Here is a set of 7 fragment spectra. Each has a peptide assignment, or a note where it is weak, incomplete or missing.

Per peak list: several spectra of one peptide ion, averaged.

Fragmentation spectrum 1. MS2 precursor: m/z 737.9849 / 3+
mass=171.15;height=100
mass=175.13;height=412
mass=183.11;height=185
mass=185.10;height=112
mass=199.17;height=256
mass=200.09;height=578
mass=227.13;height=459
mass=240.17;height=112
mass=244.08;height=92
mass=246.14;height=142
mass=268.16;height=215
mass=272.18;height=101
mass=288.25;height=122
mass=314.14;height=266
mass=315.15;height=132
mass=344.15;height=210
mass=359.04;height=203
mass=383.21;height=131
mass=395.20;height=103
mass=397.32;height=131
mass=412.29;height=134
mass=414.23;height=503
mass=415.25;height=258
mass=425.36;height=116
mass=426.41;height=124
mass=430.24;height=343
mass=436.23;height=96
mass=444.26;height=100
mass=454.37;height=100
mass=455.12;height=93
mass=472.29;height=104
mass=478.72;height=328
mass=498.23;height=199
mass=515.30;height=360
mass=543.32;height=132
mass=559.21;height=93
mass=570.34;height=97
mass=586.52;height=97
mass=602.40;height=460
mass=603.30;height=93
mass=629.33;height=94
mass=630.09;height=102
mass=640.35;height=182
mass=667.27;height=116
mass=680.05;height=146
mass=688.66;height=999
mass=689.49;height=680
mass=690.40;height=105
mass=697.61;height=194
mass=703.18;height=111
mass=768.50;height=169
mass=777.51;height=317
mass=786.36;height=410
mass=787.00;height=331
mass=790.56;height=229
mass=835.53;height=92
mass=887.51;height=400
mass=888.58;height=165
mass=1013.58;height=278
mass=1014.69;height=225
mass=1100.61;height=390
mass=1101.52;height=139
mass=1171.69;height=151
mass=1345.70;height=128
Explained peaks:
y1+ +R: 175.13
y2+ +A: 246.14
y4+ +PA: 414.23
y5+ +T: 515.30
y6+ +S: 602.40
y8+ +TS: 790.56
y9+ +P: 887.51
y9++: 444.26
y16++: 787.00
y17++ +P: 835.53
b2+ +AQ: 200.09
b4+ +DD: 430.24
b5+ +I: 543.32
b6+ +P: 640.35
y4-NH3+: 397.32
y5-NH3+: 498.23
y10-H3PO4++: 478.72
y11-H3PO4+: 1013.58
y13-H3PO4+: 1171.69
y13-H3PO4++: 586.52
y14-H3PO4++: 630.09
y15-H3PO4+: 1345.70
b2-NH3+: 183.11
b4-H2O+: 412.29
y6+ 13C: 603.30
y9+ 13C: 888.58
y11-H3PO4+ 13C: 1014.69
Proposed sequence: AQDDIPESSASGS[Phospho]PTSSTPAAR, 0.98
Molecular formula: C85H139N26O41P
Explained intensity: 46%

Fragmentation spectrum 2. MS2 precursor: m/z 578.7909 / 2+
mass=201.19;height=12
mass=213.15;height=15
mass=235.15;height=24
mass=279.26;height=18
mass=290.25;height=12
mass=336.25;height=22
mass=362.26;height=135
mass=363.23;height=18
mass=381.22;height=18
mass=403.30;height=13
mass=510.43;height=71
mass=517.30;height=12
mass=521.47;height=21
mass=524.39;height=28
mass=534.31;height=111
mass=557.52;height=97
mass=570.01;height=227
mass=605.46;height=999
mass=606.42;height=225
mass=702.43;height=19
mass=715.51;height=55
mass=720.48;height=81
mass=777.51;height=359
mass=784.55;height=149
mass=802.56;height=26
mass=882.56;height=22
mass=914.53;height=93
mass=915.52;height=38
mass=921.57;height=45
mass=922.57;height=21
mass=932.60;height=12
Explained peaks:
y5+: 605.46
y7+ +GD: 777.51
y8+ +H: 914.53
b3-H2O+: 362.26
b5-H2O+: 534.31
a5+: 524.39
y6+ or b7+: 720.48
parent-H2O++: 570.01
b3-H2O+ 13C: 363.23
y5+ 13C: 606.42
y8+ 13C: 915.52
Proposed sequence: EIHGDPAYVR, 0.90
Molecular formula: C51H77N15O16
Explained intensity: 77%
Taxon: Zea mays

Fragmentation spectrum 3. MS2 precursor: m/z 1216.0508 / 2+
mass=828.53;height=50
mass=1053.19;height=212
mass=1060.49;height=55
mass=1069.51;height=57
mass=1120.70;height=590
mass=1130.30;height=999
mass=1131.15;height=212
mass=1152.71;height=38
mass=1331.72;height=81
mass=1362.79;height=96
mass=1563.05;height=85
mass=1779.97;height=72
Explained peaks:
y13+: 1362.79
y15+ +VT: 1563.05
y17+ +GC[Carbamidomethyl]: 1779.97
y20++ +HTS: 1053.19
y22++ +PG: 1130.30
b11+: 1069.51
b13+ +YV: 1331.72
Proposed sequence: ATPGHTSGC[Carbamidomethyl]VTYVTGDADGQPSPR, 0.90
Molecular formula: C100H155N31O38S
Explained intensity: 63%

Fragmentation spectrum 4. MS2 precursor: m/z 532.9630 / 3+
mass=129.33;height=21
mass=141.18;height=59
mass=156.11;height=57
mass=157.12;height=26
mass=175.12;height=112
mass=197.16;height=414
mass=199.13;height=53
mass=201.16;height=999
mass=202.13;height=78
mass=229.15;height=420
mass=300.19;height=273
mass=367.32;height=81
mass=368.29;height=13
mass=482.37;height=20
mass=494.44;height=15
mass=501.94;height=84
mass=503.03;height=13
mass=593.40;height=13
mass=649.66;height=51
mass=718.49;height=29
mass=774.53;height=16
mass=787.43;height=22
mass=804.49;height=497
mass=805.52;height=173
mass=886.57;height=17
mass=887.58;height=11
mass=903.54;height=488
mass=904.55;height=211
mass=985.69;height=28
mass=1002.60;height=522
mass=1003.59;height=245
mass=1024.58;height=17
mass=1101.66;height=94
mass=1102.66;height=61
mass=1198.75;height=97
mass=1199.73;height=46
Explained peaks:
y1+ +R: 175.12
y6+: 804.49
y7+ +V: 903.54
y8+ +V: 1002.60
y8++: 501.94
y9+ +V: 1101.66
y10+ +P: 1198.75
y11++ +V: 649.66
b2+ +DL: 229.15
b3+ +A: 300.19
y6-NH3+: 787.43
y8-NH3+: 985.69
a2+: 201.16
y6+ 13C: 805.52
y7+ 13C: 904.55
y8+ 13C: 1003.59
y9+ 13C: 1102.66
y10+ 13C: 1199.73
Proposed sequence: DLAVPVVVSEYLHR, 0.99
Molecular formula: C73H117N19O21
Explained intensity: 82%

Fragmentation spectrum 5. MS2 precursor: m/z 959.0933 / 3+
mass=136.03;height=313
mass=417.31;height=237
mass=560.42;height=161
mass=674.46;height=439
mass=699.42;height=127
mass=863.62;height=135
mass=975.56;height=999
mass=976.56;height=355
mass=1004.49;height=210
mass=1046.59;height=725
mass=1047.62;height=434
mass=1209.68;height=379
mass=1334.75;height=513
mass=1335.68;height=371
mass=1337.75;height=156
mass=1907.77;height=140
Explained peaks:
y6+: 674.46
y8+ +WD: 975.56
y9+ +A: 1046.59
y10+ +Y: 1209.68
y11+ +Q: 1337.75
y16+: 1907.77
b4+: 417.31
imm(Y): 136.03
y8+ 13C: 976.56
y9+ 13C: 1047.62
Proposed sequence: DSVDSDVLHPQESEQYAWDDLSSPR, 0.90
Molecular formula: C122H179N33O48
Explained intensity: 73%

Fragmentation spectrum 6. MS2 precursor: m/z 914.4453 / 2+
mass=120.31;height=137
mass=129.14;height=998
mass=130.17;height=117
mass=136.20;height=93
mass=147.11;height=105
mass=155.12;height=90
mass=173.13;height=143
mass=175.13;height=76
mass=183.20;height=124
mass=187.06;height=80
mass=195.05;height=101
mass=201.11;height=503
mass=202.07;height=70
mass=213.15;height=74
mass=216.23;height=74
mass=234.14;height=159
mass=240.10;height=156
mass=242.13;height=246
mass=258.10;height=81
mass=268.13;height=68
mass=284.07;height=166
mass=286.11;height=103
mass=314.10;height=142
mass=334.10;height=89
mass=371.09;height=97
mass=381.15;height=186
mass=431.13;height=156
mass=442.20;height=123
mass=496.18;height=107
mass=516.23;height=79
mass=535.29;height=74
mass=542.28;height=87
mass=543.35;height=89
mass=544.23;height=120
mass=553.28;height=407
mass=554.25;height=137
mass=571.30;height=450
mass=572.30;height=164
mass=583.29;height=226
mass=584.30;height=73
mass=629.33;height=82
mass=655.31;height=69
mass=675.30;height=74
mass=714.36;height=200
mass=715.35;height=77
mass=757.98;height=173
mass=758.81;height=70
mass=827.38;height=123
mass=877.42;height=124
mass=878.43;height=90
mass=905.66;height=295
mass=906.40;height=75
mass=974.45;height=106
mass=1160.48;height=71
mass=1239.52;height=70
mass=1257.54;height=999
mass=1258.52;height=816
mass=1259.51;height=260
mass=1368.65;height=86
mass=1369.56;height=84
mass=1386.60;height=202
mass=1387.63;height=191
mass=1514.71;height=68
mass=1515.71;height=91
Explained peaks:
y1+ +K: 147.11
y2+ +S: 234.14
y3+ +F: 381.15
y4+ +D: 496.18
y5+ +S: 583.29
y6+ +M: 714.36
y7+ +L: 827.38
y8+ +F: 974.45
y10+ +GE: 1160.48
y11+ +P: 1257.54
y11++: 629.33
y12+ +E: 1386.60
y13+ +K: 1514.71
y13++: 757.98
b2+ +EA: 201.11
b3+ +I: 314.10
b4+ +K: 442.20
b5+ +E: 571.30
y1-H2O+: 129.14
y2-H2O+: 216.23
y11-H2O+: 1239.52
y12-H2O+: 1368.65
b2-H2O+: 183.20
b5-H2O+: 553.28
a2+: 173.13
a3+: 286.11
a5+: 543.35
parent-H2O++: 905.66
parent-NH3++: 906.40
b5+ 13C: 572.30
y5+ 13C: 584.30
y6+ 13C: 715.35
y11+ 13C: 1258.52
y12+ 13C: 1387.63
Proposed sequence: EAIKEPGEFLMSDFSK, 0.99
Molecular formula: C82H126N18O27S
Explained intensity: 71%

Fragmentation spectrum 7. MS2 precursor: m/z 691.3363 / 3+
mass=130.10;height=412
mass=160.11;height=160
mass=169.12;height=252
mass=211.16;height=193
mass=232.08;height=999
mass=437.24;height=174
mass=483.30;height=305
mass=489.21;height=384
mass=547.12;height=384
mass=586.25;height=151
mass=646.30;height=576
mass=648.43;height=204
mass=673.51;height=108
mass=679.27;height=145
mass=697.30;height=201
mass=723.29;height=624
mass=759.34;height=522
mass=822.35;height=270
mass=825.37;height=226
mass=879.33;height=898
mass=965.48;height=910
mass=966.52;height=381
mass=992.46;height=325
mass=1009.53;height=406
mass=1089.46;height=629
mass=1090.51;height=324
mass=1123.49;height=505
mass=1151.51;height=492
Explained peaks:
y5+: 489.21
b4++: 169.12
b11+: 965.48
b11++: 483.30
b12+ +W: 1151.51
b4-H2O++: 160.11
a6+: 437.24
b11+ 13C: 966.52
Proposed sequence: AGHAGATVGENWYIVGGGNNK, 0.60; alternatively anything else, 0.40

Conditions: The biological source of the sample is Zea mays. The peptide ions were fragmented by HCD. Fragment tolerance: 0.5 m/z.